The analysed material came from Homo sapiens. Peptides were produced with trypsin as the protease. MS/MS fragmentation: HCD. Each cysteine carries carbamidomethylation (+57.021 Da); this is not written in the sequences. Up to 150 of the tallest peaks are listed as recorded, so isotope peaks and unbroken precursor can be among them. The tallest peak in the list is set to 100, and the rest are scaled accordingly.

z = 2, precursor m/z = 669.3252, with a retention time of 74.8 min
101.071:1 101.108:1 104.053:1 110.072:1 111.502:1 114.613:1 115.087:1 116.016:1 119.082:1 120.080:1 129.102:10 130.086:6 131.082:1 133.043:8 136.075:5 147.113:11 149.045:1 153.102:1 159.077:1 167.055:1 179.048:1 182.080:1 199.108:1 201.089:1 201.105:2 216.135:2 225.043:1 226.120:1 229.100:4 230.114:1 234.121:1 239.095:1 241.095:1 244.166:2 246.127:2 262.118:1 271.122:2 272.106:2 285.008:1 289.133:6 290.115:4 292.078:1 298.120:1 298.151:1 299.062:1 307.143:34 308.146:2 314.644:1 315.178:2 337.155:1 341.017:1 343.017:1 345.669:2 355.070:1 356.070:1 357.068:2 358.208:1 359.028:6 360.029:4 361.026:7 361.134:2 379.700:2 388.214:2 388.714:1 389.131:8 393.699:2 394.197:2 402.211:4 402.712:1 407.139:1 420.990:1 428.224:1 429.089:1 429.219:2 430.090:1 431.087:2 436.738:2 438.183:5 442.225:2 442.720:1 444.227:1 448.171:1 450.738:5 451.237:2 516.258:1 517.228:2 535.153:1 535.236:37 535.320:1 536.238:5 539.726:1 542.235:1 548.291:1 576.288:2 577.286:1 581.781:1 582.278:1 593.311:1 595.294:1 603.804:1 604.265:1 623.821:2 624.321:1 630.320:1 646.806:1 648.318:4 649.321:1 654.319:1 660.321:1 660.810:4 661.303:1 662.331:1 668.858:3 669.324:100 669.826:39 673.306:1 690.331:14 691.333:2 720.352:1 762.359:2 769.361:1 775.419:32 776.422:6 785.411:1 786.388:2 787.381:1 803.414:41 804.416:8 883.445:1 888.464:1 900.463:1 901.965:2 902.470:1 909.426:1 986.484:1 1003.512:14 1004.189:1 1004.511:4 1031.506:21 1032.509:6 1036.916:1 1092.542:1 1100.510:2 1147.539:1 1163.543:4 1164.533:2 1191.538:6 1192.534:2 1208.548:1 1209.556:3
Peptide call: SARNFNLPMCK, probability 0.99
Mods: only the fixed ones; Precursor mass error: -1.6 ppm; Share of listed intensity explained: 82%; Protein match: Succinyl-CoA:3-ketoacid coenzyme A transferase 1, mitochondrial (OXCT1, P55809); Species: Homo sapiens; Residues the ladder does not order: S1-A2
Fragment matches: 101.108 immonium K, 104.053 immonium M, 120.080 immonium F, 129.102 y1-H2O, 130.086 y1-NH3, 131.082 a2, 133.043 immonium C(cam), 147.113 y1, 159.077 b2, 201.105 int(PM-CO), 229.100 int(PM), 234.121 int(NF-CO), 262.118 int(NF), 289.133 y2-H2O, 290.115 y2-NH3, 292.078 int(MC), 298.151 b3-NH3, 307.143 y2, 308.146 y2 iso1, 315.178 b3, 337.155 b6-NH3^2, 345.669 b6^2, 389.131 int(PMC), 393.699 b7-NH3^2, 402.211 b7^2, 402.712 b7^2 iso1, 429.219 b4, 438.183 y3, 442.225 b8-NH3^2, 450.738 b8^2, 451.237 b8^2 iso1, 516.258 b9^2, 517.228 y4-H2O, 535.236 y4, 536.238 y4 iso1, 548.291 a5, 576.288 b5, 577.286 b5 iso1, 581.781 y9-NH3^2, 582.278 y9-NH3^2 iso1, 648.318 y5, 649.321 y5 iso1, 660.321 precursor-H2O^2, 660.810 precursor-NH3^2, 662.331 a6, 669.324 precursor^2, 669.826 precursor^2 iso1, 673.306 b6-NH3, 690.331 b6, 691.333 b6 iso1, 762.359 y6, 775.419 a7, 776.422 a7 iso1, 785.411 b7-H2O, 786.388 b7-NH3, 803.414 b7, 804.416 b7 iso1, 883.445 b8-NH3, 900.463 b8, 909.426 y7, 1003.512 a9, 1004.511 a9 iso1, 1031.506 b9, 1032.509 b9 iso1, 1163.543 a10, 1191.538 b10, 1192.534 b10 iso1